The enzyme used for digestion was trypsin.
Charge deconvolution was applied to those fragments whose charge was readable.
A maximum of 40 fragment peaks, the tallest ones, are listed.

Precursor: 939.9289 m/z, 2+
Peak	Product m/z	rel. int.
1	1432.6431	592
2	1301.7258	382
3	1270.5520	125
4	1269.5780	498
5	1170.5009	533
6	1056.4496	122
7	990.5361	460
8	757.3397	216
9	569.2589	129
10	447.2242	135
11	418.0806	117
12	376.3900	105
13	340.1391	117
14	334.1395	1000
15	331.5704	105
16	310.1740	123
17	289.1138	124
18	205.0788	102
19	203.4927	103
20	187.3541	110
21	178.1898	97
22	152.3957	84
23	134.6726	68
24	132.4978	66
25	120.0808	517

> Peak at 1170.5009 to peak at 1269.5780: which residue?
The gap equals 99.0771 and corresponds to valine (V), which has a residue mass of 99.0684.

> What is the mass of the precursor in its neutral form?
1877.843 Da, i.e. (m/z − 1.00728) × 2.

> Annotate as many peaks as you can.
310.17 -> y2 +YK, 569.26 -> y5 +SGD, 757.34 -> y7 +TS, 1056.45 -> y10 +NNA, 1170.50 -> y11 +N, 1269.58 -> y12 +V, 1432.64 -> y13 +Y, 334.14 -> b3 +DAF, 447.22 -> b4 +I, 120.08 -> imm(F)

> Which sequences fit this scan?
DAFIYVNNNATSSGDYK (99%)

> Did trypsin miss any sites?
Missed sites: 0.